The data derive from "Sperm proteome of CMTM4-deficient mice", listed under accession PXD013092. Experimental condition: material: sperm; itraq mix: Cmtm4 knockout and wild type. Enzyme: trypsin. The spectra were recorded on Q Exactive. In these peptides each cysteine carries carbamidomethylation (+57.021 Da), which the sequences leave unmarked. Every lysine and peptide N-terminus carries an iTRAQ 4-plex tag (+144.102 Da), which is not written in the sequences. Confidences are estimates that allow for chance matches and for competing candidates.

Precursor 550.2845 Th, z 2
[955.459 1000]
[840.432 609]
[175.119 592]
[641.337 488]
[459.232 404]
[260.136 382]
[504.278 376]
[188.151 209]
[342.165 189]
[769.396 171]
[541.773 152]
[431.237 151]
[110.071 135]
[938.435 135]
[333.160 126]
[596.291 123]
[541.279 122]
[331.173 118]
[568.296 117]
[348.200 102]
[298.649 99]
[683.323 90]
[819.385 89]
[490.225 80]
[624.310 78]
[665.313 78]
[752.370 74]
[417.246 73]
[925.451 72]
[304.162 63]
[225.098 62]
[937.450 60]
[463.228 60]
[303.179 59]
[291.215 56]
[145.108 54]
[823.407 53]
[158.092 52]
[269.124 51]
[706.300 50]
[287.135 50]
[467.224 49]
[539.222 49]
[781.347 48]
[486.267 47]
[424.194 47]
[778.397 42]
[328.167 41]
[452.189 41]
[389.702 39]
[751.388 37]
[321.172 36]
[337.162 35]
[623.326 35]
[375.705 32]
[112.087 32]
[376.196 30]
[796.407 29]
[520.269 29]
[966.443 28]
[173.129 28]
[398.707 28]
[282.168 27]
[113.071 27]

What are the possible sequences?
1) DAQHSLER: firm

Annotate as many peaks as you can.
y7 at 840.43, y1 at 175.12, y5 at 641.34, b3 at 459.23, b1 at 260.14, y4 at 504.28, b5 2+ at 342.17, y6 at 769.40, precursor-NH3 2+ at 541.77, a3 at 431.24, imm. H at 110.07, b5-H2O 2+ at 333.16, b4 at 596.29, precursor-H2O 2+ at 541.28, b2 at 331.17, a4 at 568.30, b4 2+ at 298.65, b5 at 683.32, y5-NH3 at 624.31, b5-H2O at 665.31, y6-NH3 at 752.37, y3 at 417.25, b7 at 925.45, y2 at 304.16, internal-HS at 225.10, b7 2+ at 463.23, a2 at 303.18, intact tag at 145.11, y7-NH3 at 823.41, y1-NH3 at 158.09, y2-NH3 at 287.14, internal-HSLE at 467.22, y4-H2O at 486.27, internal-AQHS at 424.19, b6-H2O at 778.40, b6-H2O 2+ at 389.70, y6-H2O at 751.39, y5 2+ at 321.17, internal-AQH at 337.16, y5-H2O at 623.33, imm. R-NH3 at 112.09, y6-H2O 2+ at 376.20, b6 at 796.41, b6 2+ at 398.71

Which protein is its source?
Tektin-5 (Tekt5, G5E8A8), residues 245 to 252.